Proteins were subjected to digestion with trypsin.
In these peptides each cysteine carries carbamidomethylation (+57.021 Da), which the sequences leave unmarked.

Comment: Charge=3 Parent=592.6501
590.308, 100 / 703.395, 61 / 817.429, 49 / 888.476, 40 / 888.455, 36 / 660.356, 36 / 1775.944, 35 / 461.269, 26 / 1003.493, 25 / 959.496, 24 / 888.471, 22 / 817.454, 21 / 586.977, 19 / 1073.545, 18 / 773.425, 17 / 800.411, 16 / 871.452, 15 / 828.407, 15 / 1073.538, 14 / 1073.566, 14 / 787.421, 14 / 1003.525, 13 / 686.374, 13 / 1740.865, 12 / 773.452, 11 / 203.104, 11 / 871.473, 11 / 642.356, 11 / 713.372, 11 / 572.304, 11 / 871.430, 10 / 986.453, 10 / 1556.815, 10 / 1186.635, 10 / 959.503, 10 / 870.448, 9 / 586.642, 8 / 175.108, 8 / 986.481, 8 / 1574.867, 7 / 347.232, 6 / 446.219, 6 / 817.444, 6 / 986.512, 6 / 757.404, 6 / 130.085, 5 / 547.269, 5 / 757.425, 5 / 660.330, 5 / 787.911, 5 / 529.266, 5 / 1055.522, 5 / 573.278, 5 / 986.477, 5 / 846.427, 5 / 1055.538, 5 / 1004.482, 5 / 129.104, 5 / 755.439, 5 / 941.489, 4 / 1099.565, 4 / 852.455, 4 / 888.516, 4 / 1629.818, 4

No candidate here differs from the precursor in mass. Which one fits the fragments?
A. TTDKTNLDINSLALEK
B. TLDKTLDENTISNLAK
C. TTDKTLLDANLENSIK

Chosen: C (TTDKTLLDANLENSIK).

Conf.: 0.99
Assignments: 130.09 [y1-NH3]; 175.11 [a2]; 203.10 [b2]; 347.23 [y3]; 446.22 [b4]; 461.27 [y4]; 529.27 [b5-H2O]; 547.27 [b5]; 572.30 [y5-H2O]; 573.28 [y5-NH3]; 586.64 [prec-H2O+++]; 586.98 [prec-NH3+++]; 590.31 [y5]; 642.36 [b6-H2O]; 660.36 [b6]; 686.37 [y6-NH3]; 703.40 [y6]; 755.44 [b7-H2O]; 773.45 [b7]; 787.42 [y14++]; 800.41 [y7-NH3]; 817.44 [y7]; 870.45 [b8-H2O]; 871.43 [b8-NH3]; 871.45 [y8-NH3]; 888.47 [b8]; 888.48 [y8]; 941.49 [b9-H2O]; 959.50 [b9]; 986.48 [y9-NH3]; 1003.49 [y9]; 1055.54 [b10-H2O]; 1073.55 [b10]; 1099.57 [y10-NH3]; 1186.64 [b11]; 1556.82 [y14-NH3]; 1629.82 [b15]; 1775.94 [prec]